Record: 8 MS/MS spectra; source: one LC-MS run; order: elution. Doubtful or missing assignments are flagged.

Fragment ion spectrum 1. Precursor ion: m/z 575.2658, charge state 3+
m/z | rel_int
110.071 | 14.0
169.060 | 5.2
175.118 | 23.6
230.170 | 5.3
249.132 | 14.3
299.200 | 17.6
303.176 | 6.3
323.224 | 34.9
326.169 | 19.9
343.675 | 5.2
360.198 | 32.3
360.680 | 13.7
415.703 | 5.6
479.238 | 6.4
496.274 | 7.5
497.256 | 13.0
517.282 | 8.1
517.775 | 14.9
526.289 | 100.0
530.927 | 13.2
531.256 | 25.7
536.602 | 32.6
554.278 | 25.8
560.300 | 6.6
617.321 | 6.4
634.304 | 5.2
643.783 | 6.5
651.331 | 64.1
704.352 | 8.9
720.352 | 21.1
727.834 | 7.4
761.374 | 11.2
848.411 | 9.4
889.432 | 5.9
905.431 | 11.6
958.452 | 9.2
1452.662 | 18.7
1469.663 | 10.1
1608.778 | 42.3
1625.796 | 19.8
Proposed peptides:
  [TMTpro]-QGSGSGQS[Phospho]PGHGQR | almost certain
Intensity explained: 44%; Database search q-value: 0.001; Protein: Hornerin (HRNR, Q86YZ3); Order not shown by the fragments: Q1-S8
Fragment ions:
651.331,y6
360.198,y3
554.278,y5
175.118,y1
720.352,y7-H3PO4
326.169,y6²⁺
249.132,y4²⁺
110.071,imm. H
360.680,y7-H3PO4²⁺
497.256,y4
905.431,y9-H3PO4
761.374,b6-NH3
848.411,y8-H3PO4
704.352,b5-NH3
560.300,b3-NH3
617.321,b4-NH3
303.176,y2
889.432,b7-NH3
634.304,y6-NH3

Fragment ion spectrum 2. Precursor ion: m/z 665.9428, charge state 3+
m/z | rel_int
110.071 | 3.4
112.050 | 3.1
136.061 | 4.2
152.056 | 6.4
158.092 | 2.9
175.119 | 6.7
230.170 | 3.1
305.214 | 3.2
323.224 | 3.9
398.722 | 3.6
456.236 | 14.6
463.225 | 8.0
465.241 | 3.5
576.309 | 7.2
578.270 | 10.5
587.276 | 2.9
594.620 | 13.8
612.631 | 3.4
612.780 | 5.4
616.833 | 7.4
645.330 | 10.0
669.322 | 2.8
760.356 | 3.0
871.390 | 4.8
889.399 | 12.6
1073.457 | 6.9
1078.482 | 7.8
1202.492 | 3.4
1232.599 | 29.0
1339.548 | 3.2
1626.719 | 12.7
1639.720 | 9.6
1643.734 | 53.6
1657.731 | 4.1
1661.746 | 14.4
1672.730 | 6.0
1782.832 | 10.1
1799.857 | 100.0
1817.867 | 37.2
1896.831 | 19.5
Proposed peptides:
  [TMTpro]-RHES[Phospho]DEDS[Phospho]LGSSGR | almost certain
Intensity explained: 18%; Protein: Eukaryotic elongation factor 2 kinase (Eef2k, O08796); Order not shown by the fragments: R1-S8, G10-G13
Fragment ions:
456.236,b5-H3PO4²⁺
889.399,y9-H3PO4
578.270,b7-H3PO4²⁺
645.330,y7-H3PO4
463.225,y5
576.309,y6
175.119,y1
398.722,b4-H3PO4²⁺
110.071,imm. H
305.214,tag ion
760.356,y8-H3PO4
158.092,y1-NH3

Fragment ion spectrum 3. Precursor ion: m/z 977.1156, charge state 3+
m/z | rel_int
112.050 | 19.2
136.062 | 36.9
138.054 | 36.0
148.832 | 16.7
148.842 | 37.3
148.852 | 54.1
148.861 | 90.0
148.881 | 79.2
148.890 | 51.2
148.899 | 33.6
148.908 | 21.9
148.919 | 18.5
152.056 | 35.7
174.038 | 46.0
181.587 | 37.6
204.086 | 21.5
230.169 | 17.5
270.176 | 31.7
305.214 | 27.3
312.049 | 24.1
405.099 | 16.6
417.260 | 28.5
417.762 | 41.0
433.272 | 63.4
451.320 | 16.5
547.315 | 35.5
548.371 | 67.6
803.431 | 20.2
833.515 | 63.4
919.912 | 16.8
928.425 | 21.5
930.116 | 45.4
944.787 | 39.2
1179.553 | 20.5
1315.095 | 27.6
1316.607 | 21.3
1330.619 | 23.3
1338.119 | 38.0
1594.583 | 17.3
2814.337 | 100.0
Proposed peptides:
  [TMTpro]-QNQQSSSDS[Phospho]GSSSTSEDERPK[TMTpro] | less likely
  [TMTpro]-QNQQSSSDSGS[Phospho]SSTSEDERPK[TMTpro] | less likely
  [TMTpro]-QNQQSSSDSGSS[Phospho]STSEDERPK[TMTpro] | less likely
  [TMTpro]-QNQQSSSDSGSSSTS[Phospho]EDERPK[TMTpro] | less likely
Positional isomers that this scan does not fully resolve.
Fragment ions for the first candidate:
548.371,y2
433.272,b1
833.515,y4
547.315,b2
417.260,y4²⁺
305.214,tag ion
1179.553,b8
803.431,b4
451.320,y1

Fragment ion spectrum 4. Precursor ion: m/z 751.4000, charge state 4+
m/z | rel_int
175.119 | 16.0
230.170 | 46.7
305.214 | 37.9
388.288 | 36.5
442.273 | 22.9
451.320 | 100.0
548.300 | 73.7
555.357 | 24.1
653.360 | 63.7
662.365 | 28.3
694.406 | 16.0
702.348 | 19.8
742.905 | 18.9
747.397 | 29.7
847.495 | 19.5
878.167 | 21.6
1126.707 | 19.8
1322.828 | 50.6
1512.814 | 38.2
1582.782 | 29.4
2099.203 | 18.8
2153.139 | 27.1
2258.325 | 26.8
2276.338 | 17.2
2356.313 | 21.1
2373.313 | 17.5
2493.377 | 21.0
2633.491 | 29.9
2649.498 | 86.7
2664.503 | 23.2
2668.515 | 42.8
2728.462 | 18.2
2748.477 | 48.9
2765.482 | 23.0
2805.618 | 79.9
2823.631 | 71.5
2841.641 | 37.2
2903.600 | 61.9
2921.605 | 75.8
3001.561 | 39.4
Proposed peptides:
  [TMTpro]-SSS[Phospho]PVTELTARS[Phospho]PVK[TMTpro]QDK[TMTpro] | more likely than not
  [TMTpro]-SS[Phospho]SPVTELTARS[Phospho]PVK[TMTpro]QDK[TMTpro] | less likely
Positional isomers that this scan does not fully resolve.
Fragment ions for the first candidate:
451.320,y1
548.300,b3-H3PO4
1322.828,y6
305.214,tag ion
1582.782,b12-H3PO4
1126.707,y4
694.406,y3

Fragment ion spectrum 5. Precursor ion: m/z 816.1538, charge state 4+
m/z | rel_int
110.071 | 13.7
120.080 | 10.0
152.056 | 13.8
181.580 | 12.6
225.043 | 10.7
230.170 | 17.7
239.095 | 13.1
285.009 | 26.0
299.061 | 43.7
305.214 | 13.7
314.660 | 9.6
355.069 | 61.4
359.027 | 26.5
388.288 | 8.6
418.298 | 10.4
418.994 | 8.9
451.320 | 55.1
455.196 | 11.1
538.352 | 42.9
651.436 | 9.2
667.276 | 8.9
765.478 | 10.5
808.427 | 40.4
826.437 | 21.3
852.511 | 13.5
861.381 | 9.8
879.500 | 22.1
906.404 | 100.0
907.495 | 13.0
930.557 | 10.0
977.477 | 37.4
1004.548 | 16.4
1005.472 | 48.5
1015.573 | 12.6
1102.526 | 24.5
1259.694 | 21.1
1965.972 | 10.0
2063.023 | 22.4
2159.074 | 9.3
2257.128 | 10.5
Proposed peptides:
  [TMTpro]-RS[Phospho]YDVPPPPMEPDHPFYSNISK[TMTpro] | almost certain
Intensity explained: 63%; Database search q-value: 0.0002; Protein: Phosphoglycerate mutase 1 (Pgam1, Q9DBJ1); Order not shown by the fragments: R1-S2, Y3-D4, P9-H14, P15-F16
Fragment ions:
906.404,b4
451.320,y1
1005.472,b5
538.352,y2
808.427,b4-H3PO4
977.477,a5
1102.526,b6
2063.023,y15
1259.694,y8
1004.548,b6-H3PO4
305.214,tag ion
110.071,imm. H
852.511,y5
907.495,b5-H3PO4
1015.573,y6
455.196,internal PPME
765.478,y4
2257.128,y17
1965.972,y14
120.080,imm. F
314.660,b2²⁺
651.436,y3
667.276,internal PPMEPD

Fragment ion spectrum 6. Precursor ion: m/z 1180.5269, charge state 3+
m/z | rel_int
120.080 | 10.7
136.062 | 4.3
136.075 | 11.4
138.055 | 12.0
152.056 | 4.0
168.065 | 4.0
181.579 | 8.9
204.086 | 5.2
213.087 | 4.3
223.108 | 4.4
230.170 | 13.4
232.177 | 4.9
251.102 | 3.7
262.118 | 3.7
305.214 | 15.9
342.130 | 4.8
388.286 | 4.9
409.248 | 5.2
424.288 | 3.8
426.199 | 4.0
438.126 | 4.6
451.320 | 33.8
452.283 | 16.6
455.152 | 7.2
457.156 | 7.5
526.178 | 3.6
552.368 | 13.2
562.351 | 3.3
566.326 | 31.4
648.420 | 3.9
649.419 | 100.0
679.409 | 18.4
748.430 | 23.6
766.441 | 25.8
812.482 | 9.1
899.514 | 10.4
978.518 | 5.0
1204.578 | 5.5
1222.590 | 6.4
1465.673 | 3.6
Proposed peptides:
  [TMTpro]-FNISPDEDSS[Phospho]SYSSNSDFNYSYPTK[TMTpro] | less likely
  [TMTpro]-FNISPDEDSSS[Phospho]YSSNSDFNYSYPTK[TMTpro] | less likely
  [TMTpro]-FNISPDEDS[Phospho]SSYSSNSDFNYSYPTK[TMTpro] | less likely
  [TMTpro]-FNISPDEDSSSYSSNS[Phospho]DFNYSYPTK[TMTpro] | less likely
Positional isomers that this scan does not fully resolve.
Fragment ions for the first candidate:
649.419,y3
451.320,y1
566.326,b2
766.441,b4
748.430,b4-H2O
679.409,b3
452.283,b1
305.214,tag ion
552.368,y2
136.075,imm. Y
120.080,imm. F
899.514,y5
812.482,y4
457.156,internal PDED
1222.590,b8
1204.578,b8-H2O
978.518,b6
342.130,internal PDE
223.108,internal SY-CO
213.087,internal PD
424.288,a1
251.102,internal SY
262.118,internal FN
1465.673,b11-H3PO4

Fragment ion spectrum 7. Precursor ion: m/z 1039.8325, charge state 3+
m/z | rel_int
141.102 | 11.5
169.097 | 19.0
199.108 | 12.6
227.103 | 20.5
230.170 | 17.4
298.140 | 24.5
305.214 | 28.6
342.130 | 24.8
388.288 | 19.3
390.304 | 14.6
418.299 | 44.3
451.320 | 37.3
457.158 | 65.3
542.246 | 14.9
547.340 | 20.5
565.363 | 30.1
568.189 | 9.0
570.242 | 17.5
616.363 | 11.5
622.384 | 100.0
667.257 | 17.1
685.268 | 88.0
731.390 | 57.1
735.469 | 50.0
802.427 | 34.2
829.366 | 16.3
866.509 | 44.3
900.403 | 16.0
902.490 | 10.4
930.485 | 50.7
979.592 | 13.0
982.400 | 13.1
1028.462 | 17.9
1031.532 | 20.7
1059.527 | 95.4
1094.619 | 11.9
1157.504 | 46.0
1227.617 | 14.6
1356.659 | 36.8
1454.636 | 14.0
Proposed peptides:
  [TMTpro]-IES[Phospho]DAQEPAEPEDDLDIMLGNK[TMTpro] | almost certain
Intensity explained: 90%; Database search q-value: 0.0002; Protein: Eukaryotic translation initiation factor 2 subunit 2 (Eif2s2, Q99L45); Order not shown by the fragments: S3-D4, P8-E10, P11-L15
Fragment ions:
622.384,y3
1059.527,b7-H3PO4
685.268,internal PEDDLD
457.158,internal PEDD
731.390,b4-H3PO4
930.485,b6-H3PO4
735.469,y4
1157.504,b7
866.509,y5
418.299,b1
451.320,y1
1356.659,b10-H3PO4
802.427,b5-H3PO4
565.363,y2
305.214,tag ion
342.130,internal PED
298.140,internal EPA
227.103,internal EP
547.340,b2
169.097,internal PA
1028.462,b6
570.242,internal PEDDL
829.366,b4
900.403,b5
1227.617,b9-H3PO4
390.304,a1
1454.636,b10
979.592,y6
199.108,internal EP-CO
1094.619,y7
616.363,b3-H3PO4
141.102,internal PA-CO

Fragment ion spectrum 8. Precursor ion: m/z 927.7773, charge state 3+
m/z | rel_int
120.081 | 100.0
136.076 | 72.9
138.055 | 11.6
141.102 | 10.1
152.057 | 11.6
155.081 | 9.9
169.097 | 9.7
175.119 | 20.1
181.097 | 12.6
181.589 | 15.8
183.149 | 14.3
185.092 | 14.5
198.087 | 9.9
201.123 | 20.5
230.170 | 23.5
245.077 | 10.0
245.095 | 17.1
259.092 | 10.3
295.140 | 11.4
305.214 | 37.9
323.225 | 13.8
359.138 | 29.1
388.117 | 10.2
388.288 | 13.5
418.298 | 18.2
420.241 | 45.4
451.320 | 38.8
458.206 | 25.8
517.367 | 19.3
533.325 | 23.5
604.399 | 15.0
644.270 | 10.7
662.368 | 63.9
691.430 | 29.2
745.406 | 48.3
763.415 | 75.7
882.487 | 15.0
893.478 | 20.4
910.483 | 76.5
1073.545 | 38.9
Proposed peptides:
  [TMTpro]-DIETFYNTTVEEM[Oxidation]PM[Oxidation]NVADLI | highly likely
Intensity explained: 66%; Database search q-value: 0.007; Protein: Eukaryotic initiation factor 4A-II (Eif4a2, P10630); Order not shown by the fragments: N7-I21
Fragment ions:
120.081,imm. F
910.483,b5
763.415,b4
136.076,imm. Y
662.368,b3
745.406,b4-H2O
420.241,b1
1073.545,b6
305.214,tag ion
359.138,internal PM[Oxidation]N
458.206,internal PM[Oxidation]NV
533.325,b2
201.123,internal TV
245.095,internal M[Oxidation]P
882.487,a5
644.270,internal PM[Oxidation]NVAD
259.092,internal EE

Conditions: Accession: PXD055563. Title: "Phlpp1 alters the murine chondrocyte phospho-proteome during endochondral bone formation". The origin of the sample is Mus musculus. Enzyme used for proteolysis: trypsin. Acquired on Orbitrap Fusion Lumos.